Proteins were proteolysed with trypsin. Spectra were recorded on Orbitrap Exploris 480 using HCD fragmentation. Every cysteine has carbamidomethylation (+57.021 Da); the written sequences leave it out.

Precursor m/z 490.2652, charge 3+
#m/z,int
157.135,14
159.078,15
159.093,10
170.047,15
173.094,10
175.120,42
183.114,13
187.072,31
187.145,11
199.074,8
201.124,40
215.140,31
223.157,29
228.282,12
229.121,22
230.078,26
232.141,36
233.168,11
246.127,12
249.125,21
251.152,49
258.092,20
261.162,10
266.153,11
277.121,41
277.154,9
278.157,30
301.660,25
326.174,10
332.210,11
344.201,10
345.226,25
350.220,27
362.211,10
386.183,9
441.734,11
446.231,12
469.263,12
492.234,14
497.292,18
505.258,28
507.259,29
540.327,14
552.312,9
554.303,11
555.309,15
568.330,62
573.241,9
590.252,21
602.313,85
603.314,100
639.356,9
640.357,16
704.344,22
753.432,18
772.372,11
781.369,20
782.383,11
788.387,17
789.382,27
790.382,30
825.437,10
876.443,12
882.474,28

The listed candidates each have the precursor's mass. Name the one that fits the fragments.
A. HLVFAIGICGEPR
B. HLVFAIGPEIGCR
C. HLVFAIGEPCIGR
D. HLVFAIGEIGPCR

Pick C, HLVFAIGEPCIGR. The counts of b and y ions that match are 6 for A, 7 for B, 11 for C and 8 for D.

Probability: 0.99
Labelled peaks:
y1	175.120
a2	223.157
y2	232.141
b2	251.152
y5++	301.660
b3-H2O	332.210
y3	345.226
b3	350.220
y7-NH3++	386.183
b4	497.292
y4	505.258
b5	568.330
y5	602.313
y7	788.387